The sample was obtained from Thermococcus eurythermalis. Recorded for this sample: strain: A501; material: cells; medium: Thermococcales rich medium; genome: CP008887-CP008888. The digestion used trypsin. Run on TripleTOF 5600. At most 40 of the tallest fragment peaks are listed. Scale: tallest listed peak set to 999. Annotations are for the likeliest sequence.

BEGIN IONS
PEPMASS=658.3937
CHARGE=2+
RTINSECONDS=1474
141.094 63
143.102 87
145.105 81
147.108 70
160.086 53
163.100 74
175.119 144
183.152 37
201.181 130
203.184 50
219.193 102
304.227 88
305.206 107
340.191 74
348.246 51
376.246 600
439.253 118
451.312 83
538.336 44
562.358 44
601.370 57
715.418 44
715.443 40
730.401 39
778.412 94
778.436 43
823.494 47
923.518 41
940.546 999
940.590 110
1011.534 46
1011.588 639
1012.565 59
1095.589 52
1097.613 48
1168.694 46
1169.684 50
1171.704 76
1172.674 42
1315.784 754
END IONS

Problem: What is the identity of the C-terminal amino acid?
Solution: R, arginine.

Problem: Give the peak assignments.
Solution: 940.55 [y8]; 1315.78 [precursor]; 376.25 [b1]; 175.12 [y1]; 439.25 [internal PLEV]; 601.37 [y5]; 715.42 [b4]; 923.52 [y8-NH3]; 730.40 [y6]

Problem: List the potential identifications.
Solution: [+304.2054]-APLEVVVER
Confidence: 98%

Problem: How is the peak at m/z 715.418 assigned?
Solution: That peak, m/z 715.418, is b4: the first 4 residues (APLE), charge 1+.

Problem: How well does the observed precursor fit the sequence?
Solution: Error in ppm: -6.5 (calculated m/z 658.3980).